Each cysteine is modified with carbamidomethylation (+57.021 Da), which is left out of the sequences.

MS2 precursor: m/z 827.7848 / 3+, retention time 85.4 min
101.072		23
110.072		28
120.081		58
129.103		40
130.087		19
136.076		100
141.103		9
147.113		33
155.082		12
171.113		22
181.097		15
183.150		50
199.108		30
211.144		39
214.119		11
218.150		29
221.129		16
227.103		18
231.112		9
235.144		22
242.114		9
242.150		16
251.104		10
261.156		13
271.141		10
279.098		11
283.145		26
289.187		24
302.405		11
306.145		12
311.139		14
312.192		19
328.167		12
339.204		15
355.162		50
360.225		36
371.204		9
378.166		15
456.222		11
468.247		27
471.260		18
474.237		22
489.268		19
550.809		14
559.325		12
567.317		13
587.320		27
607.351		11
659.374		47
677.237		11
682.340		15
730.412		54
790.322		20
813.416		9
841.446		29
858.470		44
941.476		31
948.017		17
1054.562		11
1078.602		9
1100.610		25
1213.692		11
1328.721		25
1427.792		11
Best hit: LPTFGAPEQLVDLK(gg)QAGLEAAAK (high)
PTMs: a diglycine remnant of ubiquitin on K14
Chemical formula: C111H181N29O35
Bond coverage: 17 of 22
Protein: E3 ubiquitin/ISG15 ligase TRIM25 (TRIM25, Q14258)
Observed mass: 2480.333 Da
Residues whose order the peaks leave open: L1-P2, F4-A6, P7-E8, G17-L18
Explained peaks: Q immonium 101.07, F immonium 120.08, y1-H2O 129.10, y1-NH3 130.09, y1 147.11, int(GL) 171.11, int(PT-H2O) 181.10, a2 183.15, int(PT) 199.11, b2 211.14, int(AAA) 214.12, y2 218.15, int(PE) 227.10, int(QL) 242.15, y3 289.19, int(TFG) 306.15, b3 312.19, int(PEQ) 355.16, y4 360.23, int(K(gg)Q) 371.20, int(PEQL) 468.25, y5-H2O 471.26, int(PTFGA) 474.24, y5 489.27, y10(2+) 550.81, a6 559.33, int(PEQLV) 567.32, b6 587.32, y11(2+) 607.35, y7 659.37, int(PEQLVD) 682.34, y8 730.41, b8 813.42, y9-NH3 841.45, y9 858.47, b9 941.48, y17(2+) 948.02, b10 1054.56, y10 1100.61, y11 1213.69, y12 1328.72, y13 1427.79

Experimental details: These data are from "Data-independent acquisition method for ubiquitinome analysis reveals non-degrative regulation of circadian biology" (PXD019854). In terms of species, the sample is from Homo sapiens. Experimental condition: strain: U2OS; material: cells; treatment: MG132 (proteasome inhibitor); dose: 10 µM; time: 4 h; medium: DMEM with 10% fetal bovine serum; extract: diGly (K-ε-GG) antibody enrichment; fraction: pool P1. The proteins had been digested by trypsin. Mass spectrometer Q Exactive, fragmentation HCD.